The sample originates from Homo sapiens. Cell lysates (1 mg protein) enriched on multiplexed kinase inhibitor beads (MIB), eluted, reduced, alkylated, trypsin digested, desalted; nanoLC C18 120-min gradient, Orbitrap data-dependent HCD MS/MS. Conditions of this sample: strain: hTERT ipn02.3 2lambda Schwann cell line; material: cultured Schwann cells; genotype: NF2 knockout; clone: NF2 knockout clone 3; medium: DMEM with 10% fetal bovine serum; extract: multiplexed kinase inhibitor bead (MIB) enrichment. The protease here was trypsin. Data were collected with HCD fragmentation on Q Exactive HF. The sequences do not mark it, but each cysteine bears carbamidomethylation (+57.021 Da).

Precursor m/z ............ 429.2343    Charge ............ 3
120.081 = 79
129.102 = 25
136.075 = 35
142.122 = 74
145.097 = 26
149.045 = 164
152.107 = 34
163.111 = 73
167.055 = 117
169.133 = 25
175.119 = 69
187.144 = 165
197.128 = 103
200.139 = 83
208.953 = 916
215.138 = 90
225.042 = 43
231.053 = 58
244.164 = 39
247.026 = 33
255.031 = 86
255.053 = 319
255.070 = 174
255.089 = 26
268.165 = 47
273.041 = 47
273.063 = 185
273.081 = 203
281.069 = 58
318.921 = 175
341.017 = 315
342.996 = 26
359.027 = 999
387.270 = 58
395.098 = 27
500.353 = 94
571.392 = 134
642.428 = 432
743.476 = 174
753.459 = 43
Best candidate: no confident match
Measured neutral mass: 1284.681 Da